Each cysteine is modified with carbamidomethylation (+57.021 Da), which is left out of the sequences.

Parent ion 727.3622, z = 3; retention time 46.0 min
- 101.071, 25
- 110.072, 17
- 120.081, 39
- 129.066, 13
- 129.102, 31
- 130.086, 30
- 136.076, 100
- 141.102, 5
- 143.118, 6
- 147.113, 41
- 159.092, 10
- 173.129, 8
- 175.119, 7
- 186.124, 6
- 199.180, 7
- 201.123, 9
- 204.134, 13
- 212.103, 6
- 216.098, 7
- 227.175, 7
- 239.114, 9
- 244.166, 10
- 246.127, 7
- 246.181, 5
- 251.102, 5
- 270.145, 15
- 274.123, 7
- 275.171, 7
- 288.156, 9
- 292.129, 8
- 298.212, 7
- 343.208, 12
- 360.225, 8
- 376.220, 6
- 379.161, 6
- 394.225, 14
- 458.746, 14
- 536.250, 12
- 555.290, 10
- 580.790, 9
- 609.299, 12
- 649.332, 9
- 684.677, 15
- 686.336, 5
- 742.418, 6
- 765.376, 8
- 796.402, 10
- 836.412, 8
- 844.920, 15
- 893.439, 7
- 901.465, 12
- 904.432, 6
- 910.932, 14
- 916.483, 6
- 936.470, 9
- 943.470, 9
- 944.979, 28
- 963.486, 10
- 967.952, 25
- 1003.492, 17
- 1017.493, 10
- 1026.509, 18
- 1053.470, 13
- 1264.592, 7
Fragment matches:
- y1, 147.113
- y2, 246.181
- y3, 360.225
- y7++, 394.225
- y8, 916.483
- y8++, 458.746
- y10++, 609.299
- y14++, 844.920
- y15++, 901.465
- y16++, 944.979
- y17++, 1026.509
- y17+++, 684.677
- b2, 129.066
- b3, 292.129
- b4, 379.161
- b9, 963.486
- b11, 1264.592
- b16++, 910.932
- b17++, 967.952
- b18++, 1017.493
- y1-H2O, 129.102
- y1-NH3, 130.086
- y14-NH3++, 836.412
- y16-NH3++, 936.470
- a2, 101.071
- internal SL-CO, 173.129
- internal SL, 201.123
- internal YS, 251.102
- internal SLS-H2O, 270.145
- internal SLS, 288.156
- Y immonium, 136.076
- W immonium, 159.092
Proposed peptide: GAYSLSIRDWDEVRGDNVK
Confidence: very strong
PTMs: none | Theoretical neutral mass: 2179.0658 Da | Share of listed intensity explained: 64% | Cleavages seen: 10 of 18 | Protein match: Tyrosine-protein kinase Yes (Yes1, Q04736) | Protein's organism: Mus musculus

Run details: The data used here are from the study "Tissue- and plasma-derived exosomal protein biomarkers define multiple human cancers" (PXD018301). The study covers Homo sapiens and Mus musculus. Sample conditions: strain: 4T1 (breast cancer cell line); material: exosomes from cell culture supernatant; extract: sequential ultracentrifugation, tryptic digest. Digested with trypsin. Fragmentation = HCD.